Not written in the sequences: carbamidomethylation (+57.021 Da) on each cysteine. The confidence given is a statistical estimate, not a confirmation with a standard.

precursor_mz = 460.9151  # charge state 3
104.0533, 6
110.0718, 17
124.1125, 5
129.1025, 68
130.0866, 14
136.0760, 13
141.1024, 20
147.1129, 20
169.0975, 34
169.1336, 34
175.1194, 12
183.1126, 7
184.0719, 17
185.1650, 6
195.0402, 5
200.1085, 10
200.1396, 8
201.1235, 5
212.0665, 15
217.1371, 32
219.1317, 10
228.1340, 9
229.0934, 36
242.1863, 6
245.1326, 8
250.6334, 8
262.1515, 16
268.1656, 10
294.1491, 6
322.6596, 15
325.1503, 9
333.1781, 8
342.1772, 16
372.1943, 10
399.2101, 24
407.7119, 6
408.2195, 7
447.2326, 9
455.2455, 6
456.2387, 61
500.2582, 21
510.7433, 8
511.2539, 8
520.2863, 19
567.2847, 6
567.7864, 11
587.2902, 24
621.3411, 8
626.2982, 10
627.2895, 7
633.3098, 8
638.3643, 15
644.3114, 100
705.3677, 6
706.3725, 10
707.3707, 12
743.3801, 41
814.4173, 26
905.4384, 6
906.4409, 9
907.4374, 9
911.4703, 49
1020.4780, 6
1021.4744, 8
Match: NNLKPAVGSTHSR - very high
Modified residues: none
Molecular formula: C57H97N21O19
Theoretical neutral mass: 1379.7270 Da
Error: -2.5 ppm
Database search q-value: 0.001
Protein: Large ribosomal subunit protein uL15 (rplO, D8E042)
Observed mass: 1379.723 Da
Specificity: one end was not made by the enzyme
Residues whose order the peaks leave open: none
Annotation: 110.0718 imm(H); 141.1024 PA-28 internal; 169.0975 PA internal; 175.1194 y(1); 200.1085 y(3)(2+); 200.1396 NL-28 internal; 212.0665 b(2)-17; 228.1340 NL internal; 229.0934 b(2); 242.1863 LK internal; 250.6334 y(4)(2+); 262.1515 y(2); 268.1656 PAV internal; 294.1491 y(5)(2+); 322.6596 y(6)(2+); 325.1503 b(3)-17; 342.1772 b(3); 372.1943 y(7)(2+); 399.2101 y(3); 407.7119 y(8)(2+); 447.2326 y(9)-18(2+); 455.2455 precursor-17(3+); 456.2387 y(9)(2+); 500.2582 y(4); 520.2863 y(10)(2+); 587.2902 y(5); 621.3411 b(6)-17; 626.2982 y(6)-18; 627.2895 y(6)-17; 638.3643 b(6); 644.3114 y(6); 743.3801 y(7); 814.4173 y(8); 911.4703 y(9)

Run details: Taxonomy: Segatella baroniae B14. Conditions of this sample: strain: B14; material: cells; medium: M2-B. Digestion of the proteins employed trypsin. MS2 spectra: HCD, acquired on Q Exactive HF.